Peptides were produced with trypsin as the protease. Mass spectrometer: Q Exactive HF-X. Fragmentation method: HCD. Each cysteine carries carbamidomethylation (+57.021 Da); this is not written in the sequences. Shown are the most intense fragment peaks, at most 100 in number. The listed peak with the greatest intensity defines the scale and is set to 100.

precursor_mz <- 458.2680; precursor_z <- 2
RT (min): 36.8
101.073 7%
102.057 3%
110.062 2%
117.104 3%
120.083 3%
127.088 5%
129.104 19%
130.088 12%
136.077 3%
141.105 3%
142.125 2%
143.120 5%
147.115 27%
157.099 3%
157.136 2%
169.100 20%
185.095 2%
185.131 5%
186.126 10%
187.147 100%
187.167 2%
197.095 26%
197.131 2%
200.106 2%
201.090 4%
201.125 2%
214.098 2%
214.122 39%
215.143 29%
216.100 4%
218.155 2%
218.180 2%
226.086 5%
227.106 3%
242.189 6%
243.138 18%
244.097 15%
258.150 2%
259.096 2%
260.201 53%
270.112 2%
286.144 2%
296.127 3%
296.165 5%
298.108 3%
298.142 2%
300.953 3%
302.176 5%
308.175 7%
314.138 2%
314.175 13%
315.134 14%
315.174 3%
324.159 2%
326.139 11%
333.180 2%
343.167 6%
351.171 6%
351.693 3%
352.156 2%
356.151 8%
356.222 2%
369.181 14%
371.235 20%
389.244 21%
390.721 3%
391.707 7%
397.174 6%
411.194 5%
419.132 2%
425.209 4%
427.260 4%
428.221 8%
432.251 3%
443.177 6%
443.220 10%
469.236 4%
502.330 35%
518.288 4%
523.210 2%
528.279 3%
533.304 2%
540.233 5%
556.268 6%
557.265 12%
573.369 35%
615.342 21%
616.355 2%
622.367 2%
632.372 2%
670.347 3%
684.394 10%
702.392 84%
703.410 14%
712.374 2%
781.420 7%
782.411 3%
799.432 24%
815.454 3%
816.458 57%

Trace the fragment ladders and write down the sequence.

Charge 2+ and m/z 458.2680 put the neutral mass of the precursor at 914.521 Da.

Reading from the C-terminal end, the y series starts at water plus a proton (19.018):
y1 147.115: +128.097 = K
y2 260.201: +113.086 = L/I
y3 389.244: +129.043 = E
y4 502.330: +113.086 = L/I
y5 573.369: +71.039 = A
y7 816.458: +243.089 = a gap that may be D + Q, or E + N, or G + W (this step gives no order)
How far from the last y ion to MH+? 99.07 = V

From a start of one proton (1.007), the b ions read from the N-terminal end:
b2 214.122: +213.115 = a gap that may be G + R, or N + V (this step gives no order)
b3 343.167: +129.045 = E

b 214.122 plus y 816.458 differs from the neutral mass plus two protons by 114.04 = N

The spectrum matches VNEALEIK, whose calculated mass is 914.507 Da. The steps do not tell L from I, so the letters chosen there are not shown by the ladders.

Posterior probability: 0.99
Marked peaks: E immonium (102.057); y1-H2O (129.104); y1-NH3 (130.088); y1 (147.115); internal AL-CO (157.136); internal AL (185.131); a2 (186.126); b2-NH3 (197.095); internal EA (201.090); b2 (214.122); internal LE-CO (215.143); internal NE-CO (216.100); internal NE-H2O (226.086); y2-H2O (242.189); internal LE (243.138); internal NE (244.097); y2 (260.201); internal EAL-H2O (296.165); internal EAL (314.175); internal NEA (315.134); a3 (315.174); b3-NH3 (326.139); b3 (343.167); internal LEI (356.222); y3-H2O (371.235); y3 (389.244); b4-NH3 (397.174); internal ALEI (427.260); internal NEAL (428.221); internal EALE (443.220); y4 (502.330); y5 (573.369); y7-NH3 (799.432); y7 (816.458)